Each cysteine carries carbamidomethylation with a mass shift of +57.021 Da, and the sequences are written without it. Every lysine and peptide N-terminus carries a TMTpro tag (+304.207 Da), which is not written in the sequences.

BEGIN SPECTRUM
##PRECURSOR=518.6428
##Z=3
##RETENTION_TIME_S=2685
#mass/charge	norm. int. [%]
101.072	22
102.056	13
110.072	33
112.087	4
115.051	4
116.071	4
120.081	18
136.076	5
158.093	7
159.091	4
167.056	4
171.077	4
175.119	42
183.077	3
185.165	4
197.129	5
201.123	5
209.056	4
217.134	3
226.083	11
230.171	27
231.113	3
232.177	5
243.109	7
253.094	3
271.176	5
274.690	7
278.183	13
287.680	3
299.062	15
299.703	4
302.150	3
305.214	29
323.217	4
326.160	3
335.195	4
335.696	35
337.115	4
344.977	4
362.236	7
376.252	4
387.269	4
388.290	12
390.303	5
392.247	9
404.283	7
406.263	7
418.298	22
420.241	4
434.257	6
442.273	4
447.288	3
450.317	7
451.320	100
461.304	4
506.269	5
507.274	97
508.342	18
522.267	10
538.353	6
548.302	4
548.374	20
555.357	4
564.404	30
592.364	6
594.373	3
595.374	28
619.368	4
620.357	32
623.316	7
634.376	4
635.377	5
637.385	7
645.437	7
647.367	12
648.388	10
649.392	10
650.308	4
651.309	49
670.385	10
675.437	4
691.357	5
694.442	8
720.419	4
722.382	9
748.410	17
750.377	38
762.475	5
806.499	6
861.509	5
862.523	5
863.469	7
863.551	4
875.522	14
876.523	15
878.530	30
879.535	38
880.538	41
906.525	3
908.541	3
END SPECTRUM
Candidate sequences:
* SDLQNQLK [high]
Chemical formula: C55[13C]14H118N14[15N]4O21
Error: -0.3 ppm
Share of listed intensity explained: 29%
Bond coverage: 6 of 7
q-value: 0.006
Marked peaks: imm. Q = 101.072, intact tag = 305.214, b1 = 392.247, y1 = 451.320, b2 = 507.274, y2 = 564.404, a3 = 592.364, b3 = 620.357, y3-NH3 = 675.437, a4 = 720.419, b4 = 748.410, y4 = 806.499
Probably co-isolated: GCEVIVSGK (3+), giving y2 = 508.342, b2 = 522.267, y3 = 595.374, b3 = 651.309, y4 = 694.442, b4 = 750.377

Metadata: In terms of species, the sample is from Arabidopsis thaliana. Recorded for this sample: material: seedlings; medium: MS solid medium. Protein digestion was performed with trypsin. Spectra from Q Exactive HF, fragmentation method HCD.